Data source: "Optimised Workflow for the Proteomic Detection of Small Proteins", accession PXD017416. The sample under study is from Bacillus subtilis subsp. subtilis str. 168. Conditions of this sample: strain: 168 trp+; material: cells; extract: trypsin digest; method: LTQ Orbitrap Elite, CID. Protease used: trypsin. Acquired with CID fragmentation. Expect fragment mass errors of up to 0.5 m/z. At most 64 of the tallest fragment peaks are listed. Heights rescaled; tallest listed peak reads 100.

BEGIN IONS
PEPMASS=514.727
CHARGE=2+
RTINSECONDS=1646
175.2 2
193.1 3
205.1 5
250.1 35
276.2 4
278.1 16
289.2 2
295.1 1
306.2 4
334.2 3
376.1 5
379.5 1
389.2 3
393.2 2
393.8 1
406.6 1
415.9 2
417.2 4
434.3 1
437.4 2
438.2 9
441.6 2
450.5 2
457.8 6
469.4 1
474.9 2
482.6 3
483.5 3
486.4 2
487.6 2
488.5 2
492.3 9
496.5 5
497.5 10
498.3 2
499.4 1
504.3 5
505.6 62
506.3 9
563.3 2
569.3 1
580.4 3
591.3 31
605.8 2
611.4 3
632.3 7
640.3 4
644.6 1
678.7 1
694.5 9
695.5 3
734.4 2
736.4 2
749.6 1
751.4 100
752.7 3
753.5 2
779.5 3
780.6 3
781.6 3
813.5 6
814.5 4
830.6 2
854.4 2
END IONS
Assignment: (+57.02)-GYC(+57.02)SDITR (confidence 80%)
Explained peaks: 250.1 (a2) | 276.2 (y2) | 278.1 (b2) | 389.2 (y3) | 438.2 (b3) | 457.8 (y7²⁺) | 504.3 (y4) | 505.6 (precursor-H2O²⁺) | 591.3 (y5) | 640.3 (b5) | 751.4 (y6)